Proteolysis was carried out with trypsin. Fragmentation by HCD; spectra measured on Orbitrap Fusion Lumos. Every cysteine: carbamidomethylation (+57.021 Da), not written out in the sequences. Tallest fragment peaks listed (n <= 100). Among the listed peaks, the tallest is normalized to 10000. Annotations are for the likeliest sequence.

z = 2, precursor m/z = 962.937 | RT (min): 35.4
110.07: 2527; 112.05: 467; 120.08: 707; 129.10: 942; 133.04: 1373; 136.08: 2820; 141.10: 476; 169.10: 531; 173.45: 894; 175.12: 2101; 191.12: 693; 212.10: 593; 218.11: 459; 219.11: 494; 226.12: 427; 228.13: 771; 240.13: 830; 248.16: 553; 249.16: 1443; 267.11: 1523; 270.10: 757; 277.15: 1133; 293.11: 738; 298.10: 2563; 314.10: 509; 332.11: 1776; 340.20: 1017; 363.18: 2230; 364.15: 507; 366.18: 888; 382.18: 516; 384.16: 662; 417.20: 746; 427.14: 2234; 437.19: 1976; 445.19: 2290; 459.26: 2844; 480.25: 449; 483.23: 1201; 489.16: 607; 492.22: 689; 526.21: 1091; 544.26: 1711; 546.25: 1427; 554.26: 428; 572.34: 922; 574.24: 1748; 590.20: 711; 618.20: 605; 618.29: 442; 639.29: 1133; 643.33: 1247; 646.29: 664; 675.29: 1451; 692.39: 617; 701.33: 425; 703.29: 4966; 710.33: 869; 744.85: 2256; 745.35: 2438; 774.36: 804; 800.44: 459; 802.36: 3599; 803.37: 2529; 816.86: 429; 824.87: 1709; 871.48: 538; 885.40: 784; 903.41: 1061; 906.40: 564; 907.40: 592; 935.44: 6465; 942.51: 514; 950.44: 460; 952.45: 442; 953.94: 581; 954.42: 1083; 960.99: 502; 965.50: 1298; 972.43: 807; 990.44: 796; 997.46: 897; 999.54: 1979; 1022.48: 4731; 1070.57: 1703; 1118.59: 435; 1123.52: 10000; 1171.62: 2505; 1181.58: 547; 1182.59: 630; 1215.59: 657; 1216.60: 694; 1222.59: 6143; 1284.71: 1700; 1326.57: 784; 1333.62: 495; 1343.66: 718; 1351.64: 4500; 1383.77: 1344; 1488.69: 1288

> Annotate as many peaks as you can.
175.12: y1 +R, 363.18: y3 +GM, 492.22: y4 +E, 639.29: y5 +F, 710.33: y6 +A, 935.44: y8 +PQ, 1022.48: y9 +S, 1123.52: y10 +T, 1222.59: y11 +V, 1351.64: y12 +E, 1488.69: y13 +H, 744.85: y13²⁺, 824.87: y14²⁺ +C, 906.40: y15²⁺ +Y, 277.15: b2 +LY, 437.19: b3 +C, 574.24: b4 +H, 703.29: b5 +E, 802.36: b6 +V, 903.41: b7 +T, 990.44: b8 +S, 1333.62: y12-H2O, 885.40: b7-H2O, 972.43: b8-H2O, 249.16: a2, 546.25: a4, 675.29: a5, 774.36: a6, 953.94: precursor-H2O²⁺, 954.42: precursor-NH3²⁺, 191.12: int(AF-CO), 219.11: int(AF), 226.12: int(PQ), 267.11: int(HE), 270.10: int(CH-CO), 298.10: int(CH), 366.18: int(HEV), 417.20: int(EVTS), 427.14: int(CHE), 526.21: int(CHEV), 590.20: int(YCHE), 110.07: imm H, 120.08: imm F, 133.04: imm C(cam), 136.08: imm Y, 745.35: y13²⁺ isotope

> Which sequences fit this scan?
1. LYCHEVTSPQAFEGMR - 0.99

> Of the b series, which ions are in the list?
b2, b3, b4, b5, b6, b7 and b8.

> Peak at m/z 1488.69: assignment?
m/z 1488.69, ion y13, the last 13 residues (HEVTSPQAFEGMR), charge 1+.